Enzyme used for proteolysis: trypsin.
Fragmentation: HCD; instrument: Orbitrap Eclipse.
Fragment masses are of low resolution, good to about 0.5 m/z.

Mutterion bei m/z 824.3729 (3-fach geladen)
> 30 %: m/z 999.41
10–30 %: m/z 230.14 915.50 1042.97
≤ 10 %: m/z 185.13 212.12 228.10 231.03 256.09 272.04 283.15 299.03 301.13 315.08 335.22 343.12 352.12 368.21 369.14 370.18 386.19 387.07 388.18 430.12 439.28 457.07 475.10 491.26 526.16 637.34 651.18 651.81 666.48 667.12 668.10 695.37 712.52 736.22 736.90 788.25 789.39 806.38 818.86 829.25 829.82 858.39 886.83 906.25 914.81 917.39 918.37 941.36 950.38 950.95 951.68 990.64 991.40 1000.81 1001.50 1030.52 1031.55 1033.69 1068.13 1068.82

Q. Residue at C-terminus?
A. The residue is arginine (R).

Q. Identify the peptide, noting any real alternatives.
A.
1) SAAASSPAGGGGEAQELLEHC(cam)GVC(cam)R	0.99

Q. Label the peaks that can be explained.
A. {"y19(2+)": 999.41, "b3": 230.14, "y16(2+)": 886.83, "y19(3+)": 666.48, "y6": 788.25, "y17(2+)": 914.81, "y18(2+)": 950.38, "y7": 917.39, "y5": 651.18, "b4": 301.13, "y7 iso1": 918.37, "y8": 1030.52, "b5-H2O": 370.18, "b5": 388.18, "y6 iso1": 789.39, "y4": 491.26, "b3-H2O": 212.12}

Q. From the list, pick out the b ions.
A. b3, b4 and b5.

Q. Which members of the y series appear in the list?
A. y4, y5, y6, y7, y8, y16, y17, y18 and y19.